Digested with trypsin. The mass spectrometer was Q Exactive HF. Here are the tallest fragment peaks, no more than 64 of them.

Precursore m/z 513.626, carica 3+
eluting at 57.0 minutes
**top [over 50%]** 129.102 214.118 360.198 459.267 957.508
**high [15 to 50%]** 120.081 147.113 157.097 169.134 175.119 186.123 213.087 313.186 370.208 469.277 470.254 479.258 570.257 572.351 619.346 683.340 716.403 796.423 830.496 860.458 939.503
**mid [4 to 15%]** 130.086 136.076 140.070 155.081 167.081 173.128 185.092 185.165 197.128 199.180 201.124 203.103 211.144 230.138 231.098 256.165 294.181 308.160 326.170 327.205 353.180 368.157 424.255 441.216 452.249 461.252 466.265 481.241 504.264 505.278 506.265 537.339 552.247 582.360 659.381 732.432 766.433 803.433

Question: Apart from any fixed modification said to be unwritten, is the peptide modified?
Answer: None to report.

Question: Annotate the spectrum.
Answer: {"175.119": "y(1) +R", "360.198": "y(3) +GQ", "459.267": "y(4) +V", "230.138": "y(4)²⁺", "572.351": "y(5) +L", "659.381": "y(6) +S", "716.403": "y(7) +G", "803.433": "y(8) +S", "860.458": "y(9) +G", "957.508": "y(10) +P", "479.258": "y(10)²⁺", "157.097": "b(2) +GV", "256.165": "b(3) +V", "370.208": "b(4) +N", "469.277": "b(5) +V", "582.360": "b(6) +L", "939.503": "y(10)-H2O", "470.254": "y(10)-H2O²⁺", "353.180": "b(4)-NH3", "452.249": "b(5)-NH3", "129.102": "a(2)", "155.081": "int. PG", "173.128": "int. SL-CO", "186.123": "int. VN-CO", "201.124": "int. SL", "211.144": "int. LP", "214.118": "int. VN", "313.186": "int. VVN", "327.205": "int. NVL", "424.255": "int. NVLP"}

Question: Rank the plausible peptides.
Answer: GVVNVLPGSGSLVGQR
Match confidence: 0.99